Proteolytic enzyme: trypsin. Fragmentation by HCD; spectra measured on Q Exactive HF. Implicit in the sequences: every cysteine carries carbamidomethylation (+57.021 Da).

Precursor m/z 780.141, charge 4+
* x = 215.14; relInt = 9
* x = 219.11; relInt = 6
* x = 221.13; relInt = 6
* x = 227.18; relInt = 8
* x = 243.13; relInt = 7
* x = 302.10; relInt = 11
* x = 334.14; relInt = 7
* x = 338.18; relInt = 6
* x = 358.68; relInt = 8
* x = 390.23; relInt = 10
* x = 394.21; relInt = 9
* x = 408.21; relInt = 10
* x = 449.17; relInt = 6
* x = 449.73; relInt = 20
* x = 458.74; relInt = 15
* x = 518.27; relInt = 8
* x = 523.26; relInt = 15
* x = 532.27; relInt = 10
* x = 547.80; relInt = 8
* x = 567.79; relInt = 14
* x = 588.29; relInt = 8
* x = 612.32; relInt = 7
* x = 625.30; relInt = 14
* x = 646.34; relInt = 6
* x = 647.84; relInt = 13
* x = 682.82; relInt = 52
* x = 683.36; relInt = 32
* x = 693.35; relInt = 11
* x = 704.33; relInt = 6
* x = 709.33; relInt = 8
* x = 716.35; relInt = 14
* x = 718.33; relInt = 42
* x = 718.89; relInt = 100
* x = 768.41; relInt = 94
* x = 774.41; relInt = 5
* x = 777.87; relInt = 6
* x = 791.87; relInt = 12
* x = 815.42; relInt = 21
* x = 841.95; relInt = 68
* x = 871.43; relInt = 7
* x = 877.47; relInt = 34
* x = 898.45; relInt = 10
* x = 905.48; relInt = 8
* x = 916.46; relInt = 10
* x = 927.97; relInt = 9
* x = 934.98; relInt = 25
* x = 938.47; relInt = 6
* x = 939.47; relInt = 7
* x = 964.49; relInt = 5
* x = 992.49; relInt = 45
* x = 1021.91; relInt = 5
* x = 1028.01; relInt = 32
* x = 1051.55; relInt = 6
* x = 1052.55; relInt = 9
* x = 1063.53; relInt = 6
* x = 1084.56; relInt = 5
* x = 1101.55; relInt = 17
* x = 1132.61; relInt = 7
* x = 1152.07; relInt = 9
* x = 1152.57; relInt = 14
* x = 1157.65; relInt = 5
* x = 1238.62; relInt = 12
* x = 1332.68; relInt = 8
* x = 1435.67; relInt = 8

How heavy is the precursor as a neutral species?
3116.535 Da, obtained as 4 × (m/z − 1.00728).

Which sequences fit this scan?
LEAHHQVTFADDAFVAAAELSDRYITAR, high

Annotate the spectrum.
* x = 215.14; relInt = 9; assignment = a2
* x = 219.11; relInt = 6; assignment = int. FA
* x = 221.13; relInt = 6; assignment = n/a
* x = 227.18; relInt = 8; assignment = n/a
* x = 243.13; relInt = 7; assignment = b2
* x = 302.10; relInt = 11; assignment = int. ADD
* x = 334.14; relInt = 7; assignment = int. FAD
* x = 338.18; relInt = 6; assignment = n/a
* x = 358.68; relInt = 8; assignment = b6(2+)
* x = 390.23; relInt = 10; assignment = y6(2+)
* x = 394.21; relInt = 9; assignment = n/a
* x = 408.21; relInt = 10; assignment = b7(2+)
* x = 449.17; relInt = 6; assignment = int. FADD
* x = 449.73; relInt = 20; assignment = b8-18(2+)
* x = 458.74; relInt = 15; assignment = b8(2+)
* x = 518.27; relInt = 8; assignment = n/a
* x = 523.26; relInt = 15; assignment = b9-18(2+)
* x = 532.27; relInt = 10; assignment = b9(2+)
* x = 547.80; relInt = 8; assignment = y9(2+)
* x = 567.79; relInt = 14; assignment = b10(2+)
* x = 588.29; relInt = 8; assignment = b5
* x = 612.32; relInt = 7; assignment = y10(2+)
* x = 625.30; relInt = 14; assignment = b11(2+)
* x = 646.34; relInt = 6; assignment = n/a
* x = 647.84; relInt = 13; assignment = y11(2+)
* x = 682.82; relInt = 52; assignment = b12(2+)
* x = 683.36; relInt = 32; assignment = y12(2+)
* x = 693.35; relInt = 11; assignment = n/a
* x = 704.33; relInt = 6; assignment = n/a
* x = 709.33; relInt = 8; assignment = b13-18(2+)
* x = 716.35; relInt = 14; assignment = b6
* x = 718.33; relInt = 42; assignment = b13(2+)
* x = 718.89; relInt = 100; assignment = y13(2+)
* x = 768.41; relInt = 94; assignment = y14(2+)
* x = 774.41; relInt = 5; assignment = n/a
* x = 777.87; relInt = 6; assignment = n/a
* x = 791.87; relInt = 12; assignment = b14(2+)
* x = 815.42; relInt = 21; assignment = b7
* x = 841.95; relInt = 68; assignment = y15(2+)
* x = 871.43; relInt = 7; assignment = n/a
* x = 877.47; relInt = 34; assignment = y16(2+)
* x = 898.45; relInt = 10; assignment = b8-18
* x = 905.48; relInt = 8; assignment = n/a
* x = 916.46; relInt = 10; assignment = b8
* x = 927.97; relInt = 9; assignment = n/a
* x = 934.98; relInt = 25; assignment = y17(2+)
* x = 938.47; relInt = 6; assignment = n/a
* x = 939.47; relInt = 7; assignment = n/a
* x = 964.49; relInt = 5; assignment = y8-17
* x = 992.49; relInt = 45; assignment = y18(2+)
* x = 1021.91; relInt = 5; assignment = n/a
* x = 1028.01; relInt = 32; assignment = y19(2+)
* x = 1051.55; relInt = 6; assignment = n/a
* x = 1052.55; relInt = 9; assignment = n/a
* x = 1063.53; relInt = 6; assignment = b9
* x = 1084.56; relInt = 5; assignment = n/a
* x = 1101.55; relInt = 17; assignment = y20(2+)
* x = 1132.61; relInt = 7; assignment = n/a
* x = 1152.07; relInt = 9; assignment = y21(2+)
* x = 1152.57; relInt = 14; assignment = y21(2+)+i
* x = 1157.65; relInt = 5; assignment = n/a
* x = 1238.62; relInt = 12; assignment = n/a
* x = 1332.68; relInt = 8; assignment = n/a
* x = 1435.67; relInt = 8; assignment = b13

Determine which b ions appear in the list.
b2, b5, b6, b7, b8, b9, b10, b11, b12, b13 and b14.

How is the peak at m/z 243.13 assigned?
The signal at m/z 243.13 corresponds to b2, namely the first 2 residues (LE), charge 1+.